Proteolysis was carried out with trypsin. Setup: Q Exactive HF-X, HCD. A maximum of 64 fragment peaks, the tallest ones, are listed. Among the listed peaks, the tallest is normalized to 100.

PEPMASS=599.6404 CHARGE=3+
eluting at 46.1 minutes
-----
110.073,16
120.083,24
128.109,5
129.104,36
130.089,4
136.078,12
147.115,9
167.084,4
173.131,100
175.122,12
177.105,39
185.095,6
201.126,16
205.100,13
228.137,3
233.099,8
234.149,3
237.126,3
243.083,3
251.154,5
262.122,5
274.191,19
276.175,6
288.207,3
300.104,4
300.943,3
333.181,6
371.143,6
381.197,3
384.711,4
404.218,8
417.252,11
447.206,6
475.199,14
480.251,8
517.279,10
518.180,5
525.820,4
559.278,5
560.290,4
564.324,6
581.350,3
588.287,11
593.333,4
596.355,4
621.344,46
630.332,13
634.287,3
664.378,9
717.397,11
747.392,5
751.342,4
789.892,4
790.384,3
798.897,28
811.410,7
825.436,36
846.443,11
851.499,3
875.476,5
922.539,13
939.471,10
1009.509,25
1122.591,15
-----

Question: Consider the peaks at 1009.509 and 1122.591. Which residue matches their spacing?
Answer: For a gap of 113.082, the match is leucine or isoleucine (L/I), with residue mass 113.084.

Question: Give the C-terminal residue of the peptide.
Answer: The residue is arginine (R).

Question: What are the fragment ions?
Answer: y1 +R 175.122, y2 +V 274.191, y4 +NE 517.279, y6 +SI 717.397, y7 +E 846.443, y8 +Y 1009.509, y9 +L 1122.591, y10^2 +H 630.332, y13^2 +SSY 798.897, b2 +SI 201.126, y13-18^2 789.892, y13-17^2 790.384, a2 173.131, SSYH internal 475.199, Imm-H 110.073, Imm-Y 136.078

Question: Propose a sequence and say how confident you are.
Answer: SISSYHLYESINEVR
Certainty: near certain
Other candidates: -
Probable second peptide in the scan: EMGAM[+15.9949]ALFGEK, charge 2, m/z 600.28; its peaks: y1 147.115, y3 333.181, y4 480.251, y5 593.333, y6 664.378, y7 811.410, y9 939.471